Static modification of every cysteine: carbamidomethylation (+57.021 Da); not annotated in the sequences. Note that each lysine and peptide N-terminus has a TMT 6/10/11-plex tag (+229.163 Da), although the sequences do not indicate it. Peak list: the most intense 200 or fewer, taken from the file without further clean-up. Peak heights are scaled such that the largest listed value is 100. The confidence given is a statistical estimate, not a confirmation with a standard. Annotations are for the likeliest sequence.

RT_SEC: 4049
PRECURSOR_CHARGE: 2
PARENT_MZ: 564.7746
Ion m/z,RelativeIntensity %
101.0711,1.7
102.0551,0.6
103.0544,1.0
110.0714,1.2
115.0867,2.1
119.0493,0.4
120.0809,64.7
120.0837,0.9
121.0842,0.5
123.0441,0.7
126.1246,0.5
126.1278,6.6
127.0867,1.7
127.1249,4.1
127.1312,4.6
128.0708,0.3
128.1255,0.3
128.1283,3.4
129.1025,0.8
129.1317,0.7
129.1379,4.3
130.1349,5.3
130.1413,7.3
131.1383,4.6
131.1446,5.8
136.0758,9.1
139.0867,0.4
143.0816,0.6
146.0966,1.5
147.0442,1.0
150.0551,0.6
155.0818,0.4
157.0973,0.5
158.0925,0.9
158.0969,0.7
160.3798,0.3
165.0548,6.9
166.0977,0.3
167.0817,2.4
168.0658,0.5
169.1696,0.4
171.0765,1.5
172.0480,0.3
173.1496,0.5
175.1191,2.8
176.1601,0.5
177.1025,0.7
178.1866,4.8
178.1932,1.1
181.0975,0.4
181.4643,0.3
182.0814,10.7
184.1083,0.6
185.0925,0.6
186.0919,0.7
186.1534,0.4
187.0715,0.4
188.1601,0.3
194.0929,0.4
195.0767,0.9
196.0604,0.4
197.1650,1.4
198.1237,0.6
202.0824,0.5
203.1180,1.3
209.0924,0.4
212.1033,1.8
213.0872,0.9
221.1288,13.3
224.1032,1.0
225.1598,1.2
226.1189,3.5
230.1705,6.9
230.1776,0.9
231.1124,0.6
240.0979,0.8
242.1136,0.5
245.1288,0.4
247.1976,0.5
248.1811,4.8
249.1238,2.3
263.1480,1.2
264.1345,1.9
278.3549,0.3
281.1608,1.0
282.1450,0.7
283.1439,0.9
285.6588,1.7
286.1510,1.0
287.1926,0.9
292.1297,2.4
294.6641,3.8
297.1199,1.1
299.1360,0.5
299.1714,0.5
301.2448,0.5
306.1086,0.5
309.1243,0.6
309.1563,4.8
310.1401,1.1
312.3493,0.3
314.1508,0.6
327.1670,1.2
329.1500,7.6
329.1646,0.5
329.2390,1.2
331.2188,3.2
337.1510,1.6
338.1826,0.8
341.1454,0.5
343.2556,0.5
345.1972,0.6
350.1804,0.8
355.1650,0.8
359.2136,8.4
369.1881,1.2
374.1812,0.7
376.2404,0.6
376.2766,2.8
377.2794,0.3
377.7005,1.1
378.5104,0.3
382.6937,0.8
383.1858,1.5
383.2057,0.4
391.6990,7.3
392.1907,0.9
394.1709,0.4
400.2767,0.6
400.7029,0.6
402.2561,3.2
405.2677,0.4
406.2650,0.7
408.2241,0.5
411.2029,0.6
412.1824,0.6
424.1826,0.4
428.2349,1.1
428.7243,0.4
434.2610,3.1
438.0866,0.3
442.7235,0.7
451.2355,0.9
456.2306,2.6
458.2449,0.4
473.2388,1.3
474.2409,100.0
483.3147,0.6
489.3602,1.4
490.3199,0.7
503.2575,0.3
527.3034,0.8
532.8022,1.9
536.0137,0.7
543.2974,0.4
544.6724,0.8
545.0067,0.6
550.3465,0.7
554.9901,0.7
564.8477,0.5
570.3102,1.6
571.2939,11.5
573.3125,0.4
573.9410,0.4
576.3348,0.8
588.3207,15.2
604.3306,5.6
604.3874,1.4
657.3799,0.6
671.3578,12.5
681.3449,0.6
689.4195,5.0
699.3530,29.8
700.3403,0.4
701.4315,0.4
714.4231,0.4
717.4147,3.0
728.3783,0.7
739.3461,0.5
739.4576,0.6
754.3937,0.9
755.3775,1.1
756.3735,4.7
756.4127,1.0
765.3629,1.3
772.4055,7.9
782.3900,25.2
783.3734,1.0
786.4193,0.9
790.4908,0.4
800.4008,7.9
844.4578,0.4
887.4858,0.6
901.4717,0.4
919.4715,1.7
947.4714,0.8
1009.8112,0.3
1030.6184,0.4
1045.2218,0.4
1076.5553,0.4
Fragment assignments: 182.08 = y1 +Y, 329.15 = y2 +F, 359.21 = b1 +E, 474.24 = b2 +D, 571.29 = b3 +P, 699.35 = b4 +Q, 800.40 = b5 +T, 947.47 = b6 +F, 456.23 = b2-H2O, 681.34 = b4-H2O, 782.39 = b5-H2O, 783.37 = b5-NH3, 331.22 = a1, 543.30 = a3, 671.36 = a4, 772.41 = a5, 919.47 = a6, 185.09 = int DP-CO, 198.12 = int PQ-CO, 213.09 = int DP, 221.13 = int TF-CO, 226.12 = int PQ, 231.11 = int TF-H2O, 249.12 = int TF, 309.16 = int PQT-H2O, 327.17 = int PQT, 341.15 = int DPQ, 101.07 = immonium Q, 102.06 = immonium E, 120.08 = immonium F, 136.08 = immonium Y, 230.17 = cleaved tag, 126.12 = reporter ion, 126.13 = reporter ion, 127.12 = reporter ion, 127.13 = reporter ion, 128.13 = reporter ion, 128.13 = reporter ion, 129.13 = reporter ion, 129.14 = reporter ion, 130.13 = reporter ion, 130.14 = reporter ion, 131.14 = reporter ion, 131.14 = reporter ion, 121.08 = immonium F+i
Suggested sequence: EDPQTFY, probability 98%
Modified residues: only the fixed ones | Chemical formula: C49[13C]4H74N9[15N]O17 | Theoretical neutral mass: 1127.5338 Da | Mass error: +0.8 ppm | Bond coverage: 6 of 6 | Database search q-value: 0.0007 | From protein: Serotransferrin (TF, P02787) | Location: 108-114 | Measured neutral mass: 1127.535 Da | Specificity: one end was not made by the enzyme | Residues the ladder does not order: none

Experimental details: Species of origin: Homo sapiens. Digestion protease: trypsin. The spectra come from Q Exactive, and fragmentation was by HCD.